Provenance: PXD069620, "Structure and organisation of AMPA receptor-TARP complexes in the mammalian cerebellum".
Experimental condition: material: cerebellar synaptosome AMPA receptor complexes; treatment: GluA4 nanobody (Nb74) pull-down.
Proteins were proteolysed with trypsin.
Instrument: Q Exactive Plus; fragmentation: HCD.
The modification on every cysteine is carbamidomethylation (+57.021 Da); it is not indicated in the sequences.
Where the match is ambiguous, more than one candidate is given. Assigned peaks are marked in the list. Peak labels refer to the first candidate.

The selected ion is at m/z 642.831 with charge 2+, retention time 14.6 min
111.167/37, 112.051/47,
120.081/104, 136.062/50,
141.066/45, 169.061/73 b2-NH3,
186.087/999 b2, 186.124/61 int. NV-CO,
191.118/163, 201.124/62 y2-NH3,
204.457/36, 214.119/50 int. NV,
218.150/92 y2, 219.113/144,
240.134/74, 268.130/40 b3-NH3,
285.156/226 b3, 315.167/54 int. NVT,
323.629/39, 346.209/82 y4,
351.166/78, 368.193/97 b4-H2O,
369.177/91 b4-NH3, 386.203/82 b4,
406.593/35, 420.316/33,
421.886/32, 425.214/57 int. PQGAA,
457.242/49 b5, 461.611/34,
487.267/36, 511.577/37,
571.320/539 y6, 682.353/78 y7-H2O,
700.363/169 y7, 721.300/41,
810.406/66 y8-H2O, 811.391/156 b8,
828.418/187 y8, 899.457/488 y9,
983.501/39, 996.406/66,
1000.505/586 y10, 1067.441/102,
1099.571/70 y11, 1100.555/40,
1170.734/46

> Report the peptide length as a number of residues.
The peptide has 13 residues.

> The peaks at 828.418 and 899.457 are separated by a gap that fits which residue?
A difference of 71.039 is observed; it matches alanine (A), residue mass 71.037.

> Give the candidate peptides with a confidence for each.
ANVTAQEPQGAAK (confident)

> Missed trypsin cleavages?
Zero missed sites.